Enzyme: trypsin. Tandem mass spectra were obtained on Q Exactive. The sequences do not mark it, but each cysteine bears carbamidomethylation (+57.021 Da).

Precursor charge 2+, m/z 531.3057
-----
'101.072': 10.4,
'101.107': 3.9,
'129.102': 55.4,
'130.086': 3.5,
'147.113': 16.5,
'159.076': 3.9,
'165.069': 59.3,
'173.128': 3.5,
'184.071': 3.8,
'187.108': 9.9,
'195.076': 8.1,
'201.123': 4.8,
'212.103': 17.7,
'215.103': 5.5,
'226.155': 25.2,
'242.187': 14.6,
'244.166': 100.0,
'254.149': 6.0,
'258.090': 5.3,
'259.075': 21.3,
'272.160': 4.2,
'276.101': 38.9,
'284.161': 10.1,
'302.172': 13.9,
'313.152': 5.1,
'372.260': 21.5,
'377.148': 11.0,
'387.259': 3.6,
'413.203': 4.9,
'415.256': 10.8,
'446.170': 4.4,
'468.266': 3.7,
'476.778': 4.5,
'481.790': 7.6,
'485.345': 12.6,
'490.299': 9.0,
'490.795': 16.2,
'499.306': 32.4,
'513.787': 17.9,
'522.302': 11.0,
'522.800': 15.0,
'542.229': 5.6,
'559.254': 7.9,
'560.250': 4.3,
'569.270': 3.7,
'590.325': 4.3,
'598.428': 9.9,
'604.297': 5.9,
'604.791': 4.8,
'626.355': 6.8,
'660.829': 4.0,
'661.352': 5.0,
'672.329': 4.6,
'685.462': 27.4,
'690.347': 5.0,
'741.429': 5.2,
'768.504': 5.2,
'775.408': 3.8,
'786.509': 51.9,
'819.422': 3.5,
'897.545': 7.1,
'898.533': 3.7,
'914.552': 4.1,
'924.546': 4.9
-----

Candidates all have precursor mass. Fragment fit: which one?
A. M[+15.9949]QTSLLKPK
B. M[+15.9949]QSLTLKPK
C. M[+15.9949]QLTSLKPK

M[+15.9949]QTSLLKPK, labeled A. Matched b and y ions per candidate: 10 for A, 8 for B and 8 for C.

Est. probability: 0.99
Explained peaks:
101.072	immonium Q
101.107	immonium K
129.102	y1-H2O+
130.086	y1-NH3+
147.113	y1+
173.128	internal-SL-CO
201.123	internal-SL
212.103	b2-CH4SO+
226.155	y2-H2O+
242.187	internal-LK
244.166	y2+
258.090	b2-H2O+
259.075	b2-NH3+
276.101	b2+
284.161	internal-TSL-H2O
302.172	internal-TSL
313.152	b3-CH4SO+
372.260	y3+
377.148	b3+
415.256	internal-TSLL
446.170	b4-H2O+
485.345	y4+
499.306	p-CH4SO++
522.302	p-H2O++
559.254	b5-H2O+
598.428	y5+
626.355	b6-CH4SO+
685.462	y6+
690.347	b6+
768.504	y7-H2O+
786.509	y7+
897.545	y8-NH3+